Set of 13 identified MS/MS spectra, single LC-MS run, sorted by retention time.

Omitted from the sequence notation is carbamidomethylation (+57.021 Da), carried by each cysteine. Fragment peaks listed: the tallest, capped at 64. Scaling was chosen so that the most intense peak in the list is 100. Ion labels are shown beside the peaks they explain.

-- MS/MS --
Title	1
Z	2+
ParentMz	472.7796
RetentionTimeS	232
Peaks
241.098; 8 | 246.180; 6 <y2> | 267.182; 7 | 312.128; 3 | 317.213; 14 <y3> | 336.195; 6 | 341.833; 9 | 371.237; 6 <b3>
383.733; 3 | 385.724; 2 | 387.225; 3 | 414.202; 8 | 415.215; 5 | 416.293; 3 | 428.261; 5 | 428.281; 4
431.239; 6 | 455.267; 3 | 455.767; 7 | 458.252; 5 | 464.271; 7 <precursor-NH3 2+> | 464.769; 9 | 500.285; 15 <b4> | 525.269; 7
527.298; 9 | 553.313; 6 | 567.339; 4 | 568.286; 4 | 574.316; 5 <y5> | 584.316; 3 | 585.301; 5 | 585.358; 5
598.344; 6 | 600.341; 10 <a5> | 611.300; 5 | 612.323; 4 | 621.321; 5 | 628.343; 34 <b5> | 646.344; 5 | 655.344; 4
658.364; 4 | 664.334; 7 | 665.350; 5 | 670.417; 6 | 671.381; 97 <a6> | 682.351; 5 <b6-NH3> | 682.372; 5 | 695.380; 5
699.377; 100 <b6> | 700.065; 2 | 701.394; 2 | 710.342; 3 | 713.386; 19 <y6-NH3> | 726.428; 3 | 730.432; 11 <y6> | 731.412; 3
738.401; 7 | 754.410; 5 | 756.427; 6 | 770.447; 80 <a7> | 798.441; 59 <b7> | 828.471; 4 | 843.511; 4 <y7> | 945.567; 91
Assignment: TLREQAVK
Confidence: near certain
PTMs: none; Formula: C40H73N13O13; Monoisotopic mass: 943.5451 Da; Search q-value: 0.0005; Organism: Flavobacterium johnsoniae; Precursor neutral mass: 943.545 Da; Stretches of unproven order: none

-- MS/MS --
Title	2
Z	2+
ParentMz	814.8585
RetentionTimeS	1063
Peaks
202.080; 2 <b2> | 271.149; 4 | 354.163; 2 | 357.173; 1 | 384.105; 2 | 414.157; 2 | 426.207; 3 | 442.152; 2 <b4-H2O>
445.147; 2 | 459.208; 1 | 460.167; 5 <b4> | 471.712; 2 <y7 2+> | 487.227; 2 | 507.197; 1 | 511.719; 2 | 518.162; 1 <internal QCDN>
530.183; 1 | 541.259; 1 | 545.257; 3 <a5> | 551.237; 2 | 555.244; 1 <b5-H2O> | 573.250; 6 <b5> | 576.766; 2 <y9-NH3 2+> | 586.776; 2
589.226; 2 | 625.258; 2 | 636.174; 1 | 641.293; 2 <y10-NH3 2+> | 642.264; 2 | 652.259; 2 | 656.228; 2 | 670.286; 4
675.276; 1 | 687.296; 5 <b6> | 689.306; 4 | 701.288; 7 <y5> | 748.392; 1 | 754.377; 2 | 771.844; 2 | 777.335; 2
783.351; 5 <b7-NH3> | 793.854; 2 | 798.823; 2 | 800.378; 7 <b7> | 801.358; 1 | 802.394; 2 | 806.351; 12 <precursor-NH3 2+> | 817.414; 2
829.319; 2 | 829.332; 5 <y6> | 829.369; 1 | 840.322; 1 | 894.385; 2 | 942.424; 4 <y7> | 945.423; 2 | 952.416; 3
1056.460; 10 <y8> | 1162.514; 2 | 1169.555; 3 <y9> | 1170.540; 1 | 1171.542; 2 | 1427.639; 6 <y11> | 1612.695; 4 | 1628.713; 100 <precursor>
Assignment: SNEEINIQCDNRH
Confidence: near certain
PTMs: only the fixed ones; Formula: C63H101N23O26S; Monoisotopic mass: 1627.7009 Da; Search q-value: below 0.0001; Organism: Flavobacterium johnsoniae; Precursor neutral mass: 1627.702 Da; Stretches of unproven order: S1-N2, C9-H13

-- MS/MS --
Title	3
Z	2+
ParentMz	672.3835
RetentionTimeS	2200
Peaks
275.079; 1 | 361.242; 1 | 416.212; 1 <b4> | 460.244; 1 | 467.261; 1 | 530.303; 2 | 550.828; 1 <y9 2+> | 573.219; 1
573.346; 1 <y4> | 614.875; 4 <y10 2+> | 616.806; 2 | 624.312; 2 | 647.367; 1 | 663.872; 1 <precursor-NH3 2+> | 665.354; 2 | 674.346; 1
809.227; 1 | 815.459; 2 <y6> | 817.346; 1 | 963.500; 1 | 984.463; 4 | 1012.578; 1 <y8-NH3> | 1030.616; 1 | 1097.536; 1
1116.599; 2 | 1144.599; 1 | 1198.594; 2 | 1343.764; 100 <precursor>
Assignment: DKATLIEEIRR
Confidence: very likely
PTMs: none; Formula: C57H102N18O19; Monoisotopic mass: 1342.7569 Da; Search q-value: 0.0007; Organism: Flavobacterium johnsoniae; Precursor neutral mass: 1342.752 Da; Stretches of unproven order: A3-T4, I6-E7, E8-R11

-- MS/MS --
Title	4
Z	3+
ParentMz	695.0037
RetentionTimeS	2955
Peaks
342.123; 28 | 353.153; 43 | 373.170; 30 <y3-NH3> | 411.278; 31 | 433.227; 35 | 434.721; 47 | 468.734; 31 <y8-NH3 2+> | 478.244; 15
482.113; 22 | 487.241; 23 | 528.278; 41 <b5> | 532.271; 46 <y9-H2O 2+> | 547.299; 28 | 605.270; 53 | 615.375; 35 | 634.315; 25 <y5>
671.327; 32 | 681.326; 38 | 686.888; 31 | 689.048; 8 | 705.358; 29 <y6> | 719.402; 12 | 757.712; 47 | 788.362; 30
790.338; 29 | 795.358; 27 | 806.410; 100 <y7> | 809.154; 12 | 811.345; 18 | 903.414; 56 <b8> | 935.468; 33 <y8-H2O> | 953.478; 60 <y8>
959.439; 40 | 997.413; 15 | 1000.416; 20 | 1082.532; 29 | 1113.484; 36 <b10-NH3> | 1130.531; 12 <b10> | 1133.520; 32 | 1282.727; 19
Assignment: IKNGDNCTVQFTAFPNEK
Confidence: very likely
PTMs: only the fixed ones; Formula: C90H139N25O30S; Monoisotopic mass: 2081.9840 Da; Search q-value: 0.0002; Organism: Flavobacterium johnsoniae; Precursor neutral mass: 2081.989 Da; Stretches of unproven order: I1-D5, N6-T8, V9-Q10, F14-K18

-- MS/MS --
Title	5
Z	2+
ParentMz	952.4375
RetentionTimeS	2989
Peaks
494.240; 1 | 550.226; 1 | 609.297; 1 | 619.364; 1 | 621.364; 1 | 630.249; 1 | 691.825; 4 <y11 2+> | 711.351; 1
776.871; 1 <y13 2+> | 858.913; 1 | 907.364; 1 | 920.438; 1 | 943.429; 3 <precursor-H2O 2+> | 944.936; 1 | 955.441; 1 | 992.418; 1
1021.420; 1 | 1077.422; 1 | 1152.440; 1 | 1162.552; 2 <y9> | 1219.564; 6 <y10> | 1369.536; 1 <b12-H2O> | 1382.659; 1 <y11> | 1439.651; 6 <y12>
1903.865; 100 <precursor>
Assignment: GMYIGYGYDHETTQLR
Confidence: very likely
PTMs: none; Formula: C84H122N22O27S; Monoisotopic mass: 1902.8570 Da; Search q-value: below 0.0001; Precursor neutral mass: 1902.860 Da; Stretches of unproven order: G1-Y3, Y8-R16

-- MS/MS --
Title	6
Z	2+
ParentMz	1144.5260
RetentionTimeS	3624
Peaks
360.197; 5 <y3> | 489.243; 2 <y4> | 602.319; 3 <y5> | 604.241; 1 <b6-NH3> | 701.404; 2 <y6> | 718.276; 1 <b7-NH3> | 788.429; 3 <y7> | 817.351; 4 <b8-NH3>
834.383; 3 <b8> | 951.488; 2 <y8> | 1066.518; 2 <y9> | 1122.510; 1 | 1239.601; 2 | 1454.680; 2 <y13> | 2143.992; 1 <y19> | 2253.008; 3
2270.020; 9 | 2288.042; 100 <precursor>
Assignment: SGFNNTNVSEATDYSVLENAR
Confidence: very likely
PTMs: none; Formula: C95H146N28O38; Monoisotopic mass: 2287.0353 Da; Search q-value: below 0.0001; Precursor neutral mass: 2287.037 Da; Stretches of unproven order: S1-G2, F3-V8, S9-T12, N19-R21

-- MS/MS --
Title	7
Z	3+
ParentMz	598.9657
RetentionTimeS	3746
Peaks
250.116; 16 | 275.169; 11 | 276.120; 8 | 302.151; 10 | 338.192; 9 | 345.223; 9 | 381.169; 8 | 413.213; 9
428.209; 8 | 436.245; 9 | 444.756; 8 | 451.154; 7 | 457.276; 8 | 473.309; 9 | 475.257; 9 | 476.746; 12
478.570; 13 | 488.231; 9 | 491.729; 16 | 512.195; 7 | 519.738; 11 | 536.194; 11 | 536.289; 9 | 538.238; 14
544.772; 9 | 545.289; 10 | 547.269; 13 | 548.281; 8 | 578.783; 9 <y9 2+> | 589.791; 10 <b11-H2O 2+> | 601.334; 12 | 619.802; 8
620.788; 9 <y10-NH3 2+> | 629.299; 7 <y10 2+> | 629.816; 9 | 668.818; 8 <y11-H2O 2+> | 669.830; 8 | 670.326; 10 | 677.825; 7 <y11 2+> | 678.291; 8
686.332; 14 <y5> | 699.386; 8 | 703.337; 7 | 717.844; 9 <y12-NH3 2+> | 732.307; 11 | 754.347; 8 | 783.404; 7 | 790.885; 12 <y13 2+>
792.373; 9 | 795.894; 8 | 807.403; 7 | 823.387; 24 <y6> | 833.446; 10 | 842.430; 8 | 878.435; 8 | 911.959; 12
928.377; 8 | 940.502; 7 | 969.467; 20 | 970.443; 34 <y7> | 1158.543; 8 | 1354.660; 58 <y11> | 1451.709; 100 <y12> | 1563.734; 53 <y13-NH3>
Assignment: TIEPPTSVFHSNFYR
Confidence: near certain
PTMs: none; Formula: C83H119N21O24; Monoisotopic mass: 1793.8737 Da; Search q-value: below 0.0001; Organism: Flavobacterium johnsoniae; Precursor neutral mass: 1793.875 Da; Stretches of unproven order: T1-I2, S7-V8, S11-R15

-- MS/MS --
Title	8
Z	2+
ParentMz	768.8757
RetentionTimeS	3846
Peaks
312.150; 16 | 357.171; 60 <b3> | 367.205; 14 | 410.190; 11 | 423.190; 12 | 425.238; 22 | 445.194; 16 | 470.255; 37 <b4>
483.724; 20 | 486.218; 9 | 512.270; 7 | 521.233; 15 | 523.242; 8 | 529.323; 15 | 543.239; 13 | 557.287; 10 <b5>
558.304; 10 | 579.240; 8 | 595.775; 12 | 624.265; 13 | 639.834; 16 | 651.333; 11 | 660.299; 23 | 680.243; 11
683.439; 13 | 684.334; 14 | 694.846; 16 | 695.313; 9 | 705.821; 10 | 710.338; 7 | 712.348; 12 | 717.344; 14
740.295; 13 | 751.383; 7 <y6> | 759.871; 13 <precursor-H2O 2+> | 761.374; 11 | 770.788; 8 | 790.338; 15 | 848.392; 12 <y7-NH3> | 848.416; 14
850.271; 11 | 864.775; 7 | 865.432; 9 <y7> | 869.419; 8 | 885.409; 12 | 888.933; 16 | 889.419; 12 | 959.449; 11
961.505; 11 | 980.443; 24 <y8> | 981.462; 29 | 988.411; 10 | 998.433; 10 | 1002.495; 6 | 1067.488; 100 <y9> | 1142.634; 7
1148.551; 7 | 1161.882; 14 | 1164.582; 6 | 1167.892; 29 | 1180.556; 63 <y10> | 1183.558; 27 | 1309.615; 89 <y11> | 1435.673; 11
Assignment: NIELSDNTLQMMK
Confidence: near certain
PTMs: none; Formula: C63H109N17O23S2; Monoisotopic mass: 1535.7324 Da; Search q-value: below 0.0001; Organism: Flavobacterium johnsoniae; Precursor neutral mass: 1535.737 Da; Stretches of unproven order: N1-I2, T8-K13

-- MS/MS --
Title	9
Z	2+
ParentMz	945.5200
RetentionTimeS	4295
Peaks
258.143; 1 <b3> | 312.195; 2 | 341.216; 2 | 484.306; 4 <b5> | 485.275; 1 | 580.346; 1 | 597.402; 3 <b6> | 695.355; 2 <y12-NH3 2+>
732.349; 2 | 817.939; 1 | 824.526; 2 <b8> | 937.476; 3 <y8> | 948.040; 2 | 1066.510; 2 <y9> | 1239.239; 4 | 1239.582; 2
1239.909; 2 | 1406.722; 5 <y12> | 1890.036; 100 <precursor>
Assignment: SGIIILNLEKDEVYAGR
Confidence: very likely
PTMs: none; Formula: C84H140N22O27; Monoisotopic mass: 1889.0258 Da; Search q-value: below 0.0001; Organism: Flavobacterium johnsoniae; Precursor neutral mass: 1889.025 Da; Stretches of unproven order: S1-I3, N7-L8, K10-R17

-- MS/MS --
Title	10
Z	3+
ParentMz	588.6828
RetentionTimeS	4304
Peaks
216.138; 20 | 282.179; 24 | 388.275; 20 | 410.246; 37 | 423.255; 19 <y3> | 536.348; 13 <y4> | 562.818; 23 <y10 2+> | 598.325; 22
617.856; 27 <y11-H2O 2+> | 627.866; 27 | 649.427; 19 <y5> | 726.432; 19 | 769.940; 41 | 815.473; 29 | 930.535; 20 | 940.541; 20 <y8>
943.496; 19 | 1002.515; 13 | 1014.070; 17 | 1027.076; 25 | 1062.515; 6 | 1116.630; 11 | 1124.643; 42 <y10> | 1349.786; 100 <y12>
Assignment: ILSTPKPSSGFLLLYK
Confidence: very likely
PTMs: none; Formula: C85H138N18O22; Monoisotopic mass: 1763.0233 Da; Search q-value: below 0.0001; Organism: Flavobacterium johnsoniae; Precursor neutral mass: 1763.027 Da; Stretches of unproven order: I1-T4, P5-K6, P7-S8, S9-F11, L14-K16

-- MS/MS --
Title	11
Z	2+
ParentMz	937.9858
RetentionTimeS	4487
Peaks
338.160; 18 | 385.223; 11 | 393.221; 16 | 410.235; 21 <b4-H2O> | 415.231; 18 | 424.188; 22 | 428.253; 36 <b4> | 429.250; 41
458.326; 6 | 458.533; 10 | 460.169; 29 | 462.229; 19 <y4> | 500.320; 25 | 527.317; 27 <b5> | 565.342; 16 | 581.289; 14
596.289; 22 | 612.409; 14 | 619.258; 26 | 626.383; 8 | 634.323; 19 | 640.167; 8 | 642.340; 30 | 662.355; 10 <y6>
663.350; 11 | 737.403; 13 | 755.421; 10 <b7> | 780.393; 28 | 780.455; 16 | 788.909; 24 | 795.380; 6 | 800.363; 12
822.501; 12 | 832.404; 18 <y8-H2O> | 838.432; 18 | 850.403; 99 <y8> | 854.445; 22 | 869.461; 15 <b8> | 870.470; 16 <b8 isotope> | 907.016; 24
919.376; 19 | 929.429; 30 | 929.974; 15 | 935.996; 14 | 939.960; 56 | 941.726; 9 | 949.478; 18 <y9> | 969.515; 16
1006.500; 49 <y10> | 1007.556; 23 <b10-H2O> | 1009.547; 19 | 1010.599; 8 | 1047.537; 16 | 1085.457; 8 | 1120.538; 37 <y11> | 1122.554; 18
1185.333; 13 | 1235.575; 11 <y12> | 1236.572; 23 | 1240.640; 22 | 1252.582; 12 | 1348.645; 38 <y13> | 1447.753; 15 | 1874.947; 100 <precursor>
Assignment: SLVQVIDNGVGMTVTDAR
Confidence: near certain
PTMs: none; Formula: C78H135N23O28S; Monoisotopic mass: 1873.9568 Da; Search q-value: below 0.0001; Organism: Flavobacterium johnsoniae; Precursor neutral mass: 1873.957 Da; Stretches of unproven order: S1-Q4, G11-M12, T13-V14, T15-R18

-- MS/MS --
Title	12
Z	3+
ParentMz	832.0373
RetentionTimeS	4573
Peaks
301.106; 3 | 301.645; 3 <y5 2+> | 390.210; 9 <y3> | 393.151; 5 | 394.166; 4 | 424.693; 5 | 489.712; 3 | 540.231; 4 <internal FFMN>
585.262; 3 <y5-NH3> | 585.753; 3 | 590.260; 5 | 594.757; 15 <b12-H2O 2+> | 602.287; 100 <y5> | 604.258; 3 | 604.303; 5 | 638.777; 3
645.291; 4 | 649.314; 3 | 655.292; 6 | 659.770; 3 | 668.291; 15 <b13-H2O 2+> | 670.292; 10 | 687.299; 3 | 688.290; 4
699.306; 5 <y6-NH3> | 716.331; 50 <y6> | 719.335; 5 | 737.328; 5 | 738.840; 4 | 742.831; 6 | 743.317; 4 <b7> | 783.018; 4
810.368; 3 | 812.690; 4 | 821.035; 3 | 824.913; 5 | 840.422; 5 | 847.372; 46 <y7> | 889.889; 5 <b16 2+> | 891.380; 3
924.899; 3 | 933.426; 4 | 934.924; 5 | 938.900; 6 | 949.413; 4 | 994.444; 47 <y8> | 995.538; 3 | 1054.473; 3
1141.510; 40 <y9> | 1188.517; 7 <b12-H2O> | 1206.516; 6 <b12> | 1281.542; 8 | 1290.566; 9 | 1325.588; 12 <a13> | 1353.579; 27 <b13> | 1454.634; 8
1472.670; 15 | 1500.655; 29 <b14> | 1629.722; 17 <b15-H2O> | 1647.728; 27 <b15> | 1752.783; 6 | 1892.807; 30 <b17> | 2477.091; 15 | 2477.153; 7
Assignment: ANDFGHTGFTGTFFFMNPDTNR
Confidence: very likely
PTMs: none; Formula: C112H152N30O34S; Monoisotopic mass: 2493.0808 Da; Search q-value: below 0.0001; Organism: Flavobacterium johnsoniae; Precursor neutral mass: 2493.090 Da; Stretches of unproven order: A1-T7, G8-T12, P18-D19, T20-R22

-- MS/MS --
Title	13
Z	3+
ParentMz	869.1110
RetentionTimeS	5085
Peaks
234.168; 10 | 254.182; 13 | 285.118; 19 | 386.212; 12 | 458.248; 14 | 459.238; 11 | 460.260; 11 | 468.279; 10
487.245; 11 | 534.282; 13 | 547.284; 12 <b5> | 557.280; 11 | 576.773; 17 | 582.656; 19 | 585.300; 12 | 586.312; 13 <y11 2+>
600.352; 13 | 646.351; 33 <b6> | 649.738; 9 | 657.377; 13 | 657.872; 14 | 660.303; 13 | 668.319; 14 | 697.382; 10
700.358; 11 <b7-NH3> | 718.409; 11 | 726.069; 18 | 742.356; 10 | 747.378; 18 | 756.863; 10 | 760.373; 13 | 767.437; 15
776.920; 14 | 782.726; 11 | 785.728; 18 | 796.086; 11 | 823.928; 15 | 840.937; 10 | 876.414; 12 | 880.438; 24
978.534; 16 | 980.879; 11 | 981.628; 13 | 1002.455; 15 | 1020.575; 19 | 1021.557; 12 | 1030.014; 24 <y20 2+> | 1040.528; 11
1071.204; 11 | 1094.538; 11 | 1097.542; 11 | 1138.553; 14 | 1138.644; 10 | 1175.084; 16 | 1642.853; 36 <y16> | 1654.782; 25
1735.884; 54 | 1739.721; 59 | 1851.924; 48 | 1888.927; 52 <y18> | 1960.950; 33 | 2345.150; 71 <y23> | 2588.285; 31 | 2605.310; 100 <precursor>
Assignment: LFASQVAMDTAVEAVQIHGGNGYVK
Confidence: very likely
PTMs: none; Formula: C115H181N31O36S; Monoisotopic mass: 2604.3006 Da; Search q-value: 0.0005; Precursor neutral mass: 2604.311 Da; Stretches of unproven order: L1-F2, A3-Q5, M8-D9, T10-A14, V15-K25

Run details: This one is from Flavobacterium johnsoniae. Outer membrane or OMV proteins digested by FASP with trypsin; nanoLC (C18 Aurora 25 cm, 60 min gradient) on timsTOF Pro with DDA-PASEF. The sample: medium: CYE medium. Proteolysis was carried out with trypsin. Instrument for these spectra: timsTOF Pro.